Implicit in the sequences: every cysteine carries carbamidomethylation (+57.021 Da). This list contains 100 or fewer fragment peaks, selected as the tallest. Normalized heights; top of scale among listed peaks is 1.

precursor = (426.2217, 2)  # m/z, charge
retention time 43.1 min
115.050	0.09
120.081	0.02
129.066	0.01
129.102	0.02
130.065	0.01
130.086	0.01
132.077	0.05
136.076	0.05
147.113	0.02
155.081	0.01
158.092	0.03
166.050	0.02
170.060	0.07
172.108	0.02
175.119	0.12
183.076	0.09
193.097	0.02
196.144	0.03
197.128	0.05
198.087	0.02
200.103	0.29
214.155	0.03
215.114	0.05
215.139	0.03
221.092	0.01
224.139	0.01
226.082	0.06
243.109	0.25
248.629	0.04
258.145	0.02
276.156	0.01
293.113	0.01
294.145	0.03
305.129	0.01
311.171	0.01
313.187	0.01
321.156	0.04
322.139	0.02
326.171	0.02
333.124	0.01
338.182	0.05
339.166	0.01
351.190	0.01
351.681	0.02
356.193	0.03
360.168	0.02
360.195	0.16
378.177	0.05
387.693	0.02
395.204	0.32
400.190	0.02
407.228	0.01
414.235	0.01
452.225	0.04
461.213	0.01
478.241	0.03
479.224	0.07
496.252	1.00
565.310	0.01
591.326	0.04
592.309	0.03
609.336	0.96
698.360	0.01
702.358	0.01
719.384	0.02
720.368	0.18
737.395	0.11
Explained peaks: 175.119 y1+; 338.182 y2+; 395.204 y3+; 496.252 y4+; 248.629 y4++; 609.336 y5+; 737.395 y6+; 115.050 b1+; 243.109 b2+; 356.193 b3+; 158.092 y1-NH3+; 321.156 y2-NH3+; 378.177 y3-NH3+; 478.241 y4-H2O+; 479.224 y4-NH3+; 591.326 y5-H2O+; 592.309 y5-NH3+; 719.384 y6-H2O+; 720.368 y6-NH3+; 360.195 y6-H2O++; 226.082 b2-NH3+; 339.166 b3-NH3+; 215.114 a2+; 193.097 int(GY-CO); 197.128 int(IT-H2O); 215.139 int(IT); 221.092 int(GY); 322.139 int(TGY); 136.076 immonium Y
ID: (+43.01)-AQITGYR
Certainty: high
Could also be: none close
Mods: carbamylation on the N-terminus
Mass error: -1.0 ppm
Explained intensity: 79%
Protein match: Fibronectin (FN1, P02751)
Taxon: Homo sapiens
Residues whose order the peaks leave open: none

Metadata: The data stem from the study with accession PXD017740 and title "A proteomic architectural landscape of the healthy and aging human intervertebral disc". Species sampled: Homo sapiens. Pulverised disc tissue extracted with 4M GuHCl, ethanol precipitated, reduced/alkylated, trypsin/LysC digested, high-pH reversed-phase fractionated into 4 fractions; nanoLC C18 50 cm, Orbitrap Fusion Lumos, positive DDA, HCD, label-free MaxQuant LFQ. Sample conditions: material: intervertebral disc; extract: 4M guanidine hydrochloride extract, tryptic peptides; fraction: high pH reversed-phase fraction 2. Protease used: trypsin. Acquisition details: instrument Orbitrap Fusion Lumos, fragmentation HCD.